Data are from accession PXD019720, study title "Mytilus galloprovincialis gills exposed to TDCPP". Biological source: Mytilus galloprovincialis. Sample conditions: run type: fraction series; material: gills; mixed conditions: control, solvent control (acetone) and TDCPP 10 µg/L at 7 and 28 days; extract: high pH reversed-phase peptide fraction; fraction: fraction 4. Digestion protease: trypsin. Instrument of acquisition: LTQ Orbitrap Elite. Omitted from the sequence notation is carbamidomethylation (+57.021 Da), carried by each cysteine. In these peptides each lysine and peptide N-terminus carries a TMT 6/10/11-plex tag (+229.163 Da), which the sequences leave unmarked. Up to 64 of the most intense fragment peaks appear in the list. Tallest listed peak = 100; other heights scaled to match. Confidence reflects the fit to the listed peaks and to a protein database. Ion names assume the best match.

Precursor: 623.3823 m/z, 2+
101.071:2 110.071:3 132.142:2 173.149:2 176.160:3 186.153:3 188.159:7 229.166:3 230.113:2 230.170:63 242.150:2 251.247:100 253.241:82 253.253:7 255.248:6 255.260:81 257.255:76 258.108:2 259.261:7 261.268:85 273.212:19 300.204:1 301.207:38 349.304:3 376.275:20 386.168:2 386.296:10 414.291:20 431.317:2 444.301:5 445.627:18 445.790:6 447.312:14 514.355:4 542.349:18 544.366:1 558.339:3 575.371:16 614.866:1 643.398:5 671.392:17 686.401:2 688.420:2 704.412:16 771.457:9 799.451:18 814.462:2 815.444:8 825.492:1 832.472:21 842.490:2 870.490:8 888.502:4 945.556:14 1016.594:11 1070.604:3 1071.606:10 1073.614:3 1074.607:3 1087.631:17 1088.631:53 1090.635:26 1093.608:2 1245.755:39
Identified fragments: 101.071 -> imm. Q; 230.170 -> whole tag; 273.212 -> a(1); 301.207 -> b(1); 376.275 -> y(1); 386.168 -> int. QEQ; 386.296 -> a(2); 414.291 -> b(2); 447.312 -> y(2); 514.355 -> a(3); 542.349 -> b(3); 558.339 -> y(3)-NH3; 575.371 -> y(3); 614.866 -> precursor-NH3++; 643.398 -> a(4); 671.392 -> b(4); 686.401 -> y(4)-H2O; 704.412 -> y(4); 771.457 -> a(5); 799.451 -> b(5); 814.462 -> y(5)-H2O; 815.444 -> y(5)-NH3; 832.472 -> y(5); 842.490 -> a(6); 870.490 -> b(6); 945.556 -> y(6); 1245.755 -> precursor
Top hit: AIQEQAK, probability 0.99
PTMs: only the fixed ones; Chemical formula: C49[13C]8H98N12[15N]2O16; Calculated mass: 1244.7494 Da; Mass error: +0.5 ppm; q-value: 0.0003; Source protein: LIM zinc-binding domain-containing protein (MGAL_10B005440, A0A8B6GV25); Protein positions: 570-576; Precursor neutral mass: 1244.750 Da